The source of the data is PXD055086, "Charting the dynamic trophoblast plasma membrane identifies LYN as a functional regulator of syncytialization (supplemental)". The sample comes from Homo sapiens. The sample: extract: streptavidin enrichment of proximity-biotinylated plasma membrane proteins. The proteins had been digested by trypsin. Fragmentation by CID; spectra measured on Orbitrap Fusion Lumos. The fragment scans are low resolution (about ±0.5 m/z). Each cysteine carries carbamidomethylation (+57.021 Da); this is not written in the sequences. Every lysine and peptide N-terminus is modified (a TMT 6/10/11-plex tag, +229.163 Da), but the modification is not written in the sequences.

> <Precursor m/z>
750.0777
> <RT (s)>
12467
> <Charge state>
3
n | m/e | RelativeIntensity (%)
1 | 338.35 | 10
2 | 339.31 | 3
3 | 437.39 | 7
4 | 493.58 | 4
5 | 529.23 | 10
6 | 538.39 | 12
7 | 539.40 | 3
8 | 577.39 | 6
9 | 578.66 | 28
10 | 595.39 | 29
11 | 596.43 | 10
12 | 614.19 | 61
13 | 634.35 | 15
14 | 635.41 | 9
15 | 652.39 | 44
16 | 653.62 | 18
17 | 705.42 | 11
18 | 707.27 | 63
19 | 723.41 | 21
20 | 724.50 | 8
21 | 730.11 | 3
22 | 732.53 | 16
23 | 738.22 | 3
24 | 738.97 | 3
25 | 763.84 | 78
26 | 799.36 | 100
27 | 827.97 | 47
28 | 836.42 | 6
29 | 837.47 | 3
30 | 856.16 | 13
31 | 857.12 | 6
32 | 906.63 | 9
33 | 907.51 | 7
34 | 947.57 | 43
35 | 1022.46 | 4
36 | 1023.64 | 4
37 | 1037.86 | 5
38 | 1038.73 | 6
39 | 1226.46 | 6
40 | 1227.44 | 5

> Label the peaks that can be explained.
- 338.35: y2
- 437.39: y3
- 538.39: y4
- 539.40: y4 isotope
- 577.39: y5-H2O
- 578.66: b9^2
- 595.39: y5
- 596.43: y5 isotope
- 614.19: b10^2
- 634.35: y6-H2O
- 652.39: y6
- 705.42: y7-H2O
- 707.27: b11^2
- 723.41: y7
- 724.50: y7 isotope
- 763.84: b12^2
- 799.36: b13^2
- 836.42: y8
- 837.47: y8 isotope
- 856.16: b15^2
- 906.63: b16^2
- 1022.46: y9
- 1037.86: b18^2
- 1038.73: b8-H2O

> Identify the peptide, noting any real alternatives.
EEGVVLEAVAWLAGGTVYR
How sure: confident